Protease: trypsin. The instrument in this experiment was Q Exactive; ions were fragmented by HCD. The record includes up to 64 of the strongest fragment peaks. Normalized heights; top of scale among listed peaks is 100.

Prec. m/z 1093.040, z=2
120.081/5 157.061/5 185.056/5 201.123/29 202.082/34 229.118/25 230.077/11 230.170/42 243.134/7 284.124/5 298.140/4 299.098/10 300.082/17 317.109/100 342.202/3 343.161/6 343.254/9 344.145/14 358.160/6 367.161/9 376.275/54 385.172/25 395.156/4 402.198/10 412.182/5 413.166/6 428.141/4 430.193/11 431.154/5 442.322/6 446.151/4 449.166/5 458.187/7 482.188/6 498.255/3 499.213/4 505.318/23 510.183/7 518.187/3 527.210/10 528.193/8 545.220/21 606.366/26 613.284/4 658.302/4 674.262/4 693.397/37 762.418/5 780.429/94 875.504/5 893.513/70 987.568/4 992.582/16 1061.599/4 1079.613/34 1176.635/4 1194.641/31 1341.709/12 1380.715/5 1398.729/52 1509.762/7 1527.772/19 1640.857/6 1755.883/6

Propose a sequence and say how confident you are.
* SNDIDLEGFDSVISSTEK(+229.16), 99%

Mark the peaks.
317.11 b3
780.43 y5
893.51 y6
376.28 y1
1398.73 y11
230.17 whole tag
693.40 y4
202.08 b2
1079.61 y8
1194.64 y9
201.12 IS internal
606.37 y3
229.12 DI internal
505.32 y2
545.22 b5
1527.77 y12
300.08 b3-NH3
992.58 y7
344.15 DID internal
1341.71 y10
430.19 b4
230.08 ND internal
299.10 b3-H2O
402.20 a4
527.21 b5-H2O
528.19 b5-NH3
1509.76 y12-H2O
458.19 NDID internal
243.13 LE internal
1640.86 y13
343.16 NDI internal
1755.88 y14
358.16 DLE internal
413.17 b4-NH3
762.42 y5-H2O
1380.72 y11-H2O
120.08 F immonium
185.06 b2-NH3
875.50 y6-H2O
449.17 EGFD internal
412.18 b4-H2O
1176.64 y9-H2O
658.30 b6
1061.60 y8-H2O
342.20 IDL internal

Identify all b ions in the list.
b2, b3, b4, b5 and b6.